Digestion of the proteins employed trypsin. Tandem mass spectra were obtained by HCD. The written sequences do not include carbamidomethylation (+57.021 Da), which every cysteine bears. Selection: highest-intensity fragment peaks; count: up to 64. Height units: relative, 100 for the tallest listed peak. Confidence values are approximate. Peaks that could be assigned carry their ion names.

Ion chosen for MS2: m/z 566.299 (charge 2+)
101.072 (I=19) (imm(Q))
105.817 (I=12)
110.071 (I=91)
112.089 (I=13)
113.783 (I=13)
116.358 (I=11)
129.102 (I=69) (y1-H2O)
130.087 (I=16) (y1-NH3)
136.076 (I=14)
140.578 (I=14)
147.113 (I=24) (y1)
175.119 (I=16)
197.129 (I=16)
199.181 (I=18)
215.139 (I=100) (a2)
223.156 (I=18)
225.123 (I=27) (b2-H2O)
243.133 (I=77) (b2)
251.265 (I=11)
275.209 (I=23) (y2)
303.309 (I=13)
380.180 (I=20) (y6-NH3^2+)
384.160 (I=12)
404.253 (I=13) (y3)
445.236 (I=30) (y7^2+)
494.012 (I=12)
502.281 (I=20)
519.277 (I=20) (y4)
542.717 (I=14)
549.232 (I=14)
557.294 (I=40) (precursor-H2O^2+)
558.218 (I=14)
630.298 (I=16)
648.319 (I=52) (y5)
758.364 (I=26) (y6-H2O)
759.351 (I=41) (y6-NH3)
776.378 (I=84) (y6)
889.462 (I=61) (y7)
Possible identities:
#1 ELIQEDEKK (prob. 0.99)
Mods: none
Theoretical neutral mass: 1130.5819 Da
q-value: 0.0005
Residues whose order the peaks leave open: E1-L2